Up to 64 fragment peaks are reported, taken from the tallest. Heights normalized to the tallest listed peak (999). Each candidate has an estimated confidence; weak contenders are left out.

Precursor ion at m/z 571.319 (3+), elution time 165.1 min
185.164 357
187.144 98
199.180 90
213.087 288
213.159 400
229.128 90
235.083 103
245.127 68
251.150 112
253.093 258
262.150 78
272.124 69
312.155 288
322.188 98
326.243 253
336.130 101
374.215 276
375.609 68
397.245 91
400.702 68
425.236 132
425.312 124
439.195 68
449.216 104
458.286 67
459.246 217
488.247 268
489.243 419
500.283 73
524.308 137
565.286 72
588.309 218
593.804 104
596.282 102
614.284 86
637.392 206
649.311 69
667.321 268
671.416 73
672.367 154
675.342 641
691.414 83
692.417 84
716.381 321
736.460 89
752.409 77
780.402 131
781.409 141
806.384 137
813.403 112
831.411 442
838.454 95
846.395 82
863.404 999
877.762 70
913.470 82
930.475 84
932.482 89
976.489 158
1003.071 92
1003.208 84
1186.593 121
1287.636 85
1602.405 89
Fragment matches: a2 = 185.16; internal PD = 213.09; b2 = 213.16; y2-NH3 = 229.13; y4^2 = 245.13; internal VPD = 312.16; b3 = 326.24; y3 = 374.22; internal IVPD = 425.24; b4 = 425.31; y4 = 489.24; y5 = 588.31; b6 = 637.39; y6 = 675.34; b7 = 736.46; y7 = 806.38; y8 = 863.40; y9 = 976.49; y12 = 1287.64
Candidate: LVIVPDVLGMSVDQAR (99%)
Monoisotopic mass: 1710.9338 Da | Share of listed intensity explained: 49% | Cleavages seen: 11 of 15 | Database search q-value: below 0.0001 | From protein: PASTA domain-containing protein (CT1205, Q8KD50) | Protein positions: 194-209 | Residues whose order the peaks leave open: L1-V2, P5-D6, Q14-R16
Another precursor seems to contribute: LHILDVM[+15.9949]AEAIPESR (3+), giving b2 = 251.15; y2 = 262.15; y4 = 488.25; y6 = 672.37; b6 = 691.41; b7 = 838.45

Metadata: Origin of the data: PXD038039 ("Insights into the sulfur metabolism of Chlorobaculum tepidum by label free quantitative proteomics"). The sample analysed here came from Chlorobaculum tepidum TLS. Experimental condition: material: whole cell lysate; time: 20 hours post incubation. Protease for the digest: trypsin. Fragmentation: HCD.